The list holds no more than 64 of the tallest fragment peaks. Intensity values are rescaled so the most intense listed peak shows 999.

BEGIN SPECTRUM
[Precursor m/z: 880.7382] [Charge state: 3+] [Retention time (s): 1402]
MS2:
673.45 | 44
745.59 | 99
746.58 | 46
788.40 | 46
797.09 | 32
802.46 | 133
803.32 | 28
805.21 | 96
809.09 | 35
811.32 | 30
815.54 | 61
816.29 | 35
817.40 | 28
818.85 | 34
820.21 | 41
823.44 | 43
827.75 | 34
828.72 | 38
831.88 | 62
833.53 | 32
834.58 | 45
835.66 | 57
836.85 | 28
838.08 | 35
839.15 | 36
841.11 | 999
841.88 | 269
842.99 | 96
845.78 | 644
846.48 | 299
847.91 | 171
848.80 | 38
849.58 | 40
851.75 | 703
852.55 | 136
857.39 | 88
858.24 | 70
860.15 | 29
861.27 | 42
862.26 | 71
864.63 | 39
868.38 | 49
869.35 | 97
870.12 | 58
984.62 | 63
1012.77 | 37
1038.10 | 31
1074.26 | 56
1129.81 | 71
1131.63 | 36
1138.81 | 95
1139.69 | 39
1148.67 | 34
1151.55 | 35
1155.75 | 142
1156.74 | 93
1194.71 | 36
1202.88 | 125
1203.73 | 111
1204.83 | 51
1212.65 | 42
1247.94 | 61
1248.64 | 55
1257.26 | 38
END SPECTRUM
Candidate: VHKEC[Carbamidomethyl]C[Carbamidomethyl]HGDLLE[Methyl]C[Carbamidomethyl]ADD[Methyl]RADLAK (0.20) / VHKEC[Carbamidomethyl]C[Carbamidomethyl]HGD[Methyl]LLEC[Carbamidomethyl]ADD[Methyl]RADLAK (0.15) / VHKEC[Carbamidomethyl]C[Carbamidomethyl]HGDLLE[Methyl]C[Carbamidomethyl]AD[Methyl]DRADLAK (0.10) / VHKEC[Carbamidomethyl]C[Carbamidomethyl]HGD[Methyl]LLEC[Carbamidomethyl]AD[Methyl]DRADLAK (0.10)
Peak annotations (best match): 673.45 is y6+; 802.46 is y7+; 803.32 is y7+ iso1; 845.78 is y15++; 847.91 is y21+++; 1138.81 is y19++; 1148.67 is y10+; 1155.75 is b19++; 1202.88 is y20++ or b20-H2O++

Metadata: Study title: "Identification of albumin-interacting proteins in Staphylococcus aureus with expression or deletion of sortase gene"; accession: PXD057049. The sample originates from Staphylococcus aureus. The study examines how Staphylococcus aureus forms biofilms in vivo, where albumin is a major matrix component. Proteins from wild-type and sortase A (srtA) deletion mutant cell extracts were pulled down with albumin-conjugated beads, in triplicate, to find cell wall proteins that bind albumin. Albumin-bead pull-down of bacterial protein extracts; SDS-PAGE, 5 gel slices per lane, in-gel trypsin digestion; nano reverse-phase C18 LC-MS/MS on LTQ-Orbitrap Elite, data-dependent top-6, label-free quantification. Sample details: genotype: srtA deletion; treatment: albumin bait; extract: albumin pull-down. Proteolysis: trypsin. MS/MS on LTQ Orbitrap Elite, fragmentation by CID. MS2 resolution: low (0.5 m/z tolerance).